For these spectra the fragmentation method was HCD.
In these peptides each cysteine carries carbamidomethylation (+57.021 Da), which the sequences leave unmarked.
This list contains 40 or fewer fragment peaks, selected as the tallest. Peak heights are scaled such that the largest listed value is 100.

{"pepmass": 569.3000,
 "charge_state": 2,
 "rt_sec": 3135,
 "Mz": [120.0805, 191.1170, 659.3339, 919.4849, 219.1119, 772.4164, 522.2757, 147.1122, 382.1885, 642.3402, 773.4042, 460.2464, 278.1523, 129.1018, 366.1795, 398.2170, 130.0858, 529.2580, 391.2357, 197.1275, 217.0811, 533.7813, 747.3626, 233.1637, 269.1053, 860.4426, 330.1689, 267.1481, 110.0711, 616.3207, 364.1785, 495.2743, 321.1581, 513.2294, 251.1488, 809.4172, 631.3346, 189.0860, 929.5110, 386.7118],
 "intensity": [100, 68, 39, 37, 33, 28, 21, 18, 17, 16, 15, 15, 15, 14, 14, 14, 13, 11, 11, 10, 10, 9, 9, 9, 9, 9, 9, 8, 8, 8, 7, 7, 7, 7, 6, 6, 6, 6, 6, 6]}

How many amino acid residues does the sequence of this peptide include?
Its length is 9 residues.

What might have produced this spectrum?
  AFFLHMLMK	99%

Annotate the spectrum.
120.08 -> Imm-F | 191.12 -> a2 | 659.33 -> y5 | 919.48 -> y7 | 219.11 -> b2 | 772.42 -> y6 | 522.28 -> y4 | 147.11 -> y1 | 382.19 -> int. LHM | 460.25 -> y7 2+ | 278.15 -> y2 | 129.10 -> y1-H2O | 366.18 -> b3 | 398.22 -> int. FLH | 130.09 -> y1-NH3 | 529.26 -> int. FLHM | 391.24 -> y3 | 533.78 -> y8 2+ | 747.36 -> b6 | 269.11 -> int. HM | 860.44 -> b7 | 330.17 -> y5 2+ | 110.07 -> Imm-H | 616.32 -> b5 | 495.27 -> int. LHML | 513.23 -> int. HMLM | 251.15 -> int. LH | 386.71 -> y6 2+

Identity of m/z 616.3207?
The peak at m/z 616.3207 is assigned to b5, which represents the first 5 residues (AFFLH), charge 1+.

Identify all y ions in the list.
y1, y2, y3, y4, y5, y6, y7 and y8.

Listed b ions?
b2, b3, b5, b6 and b7.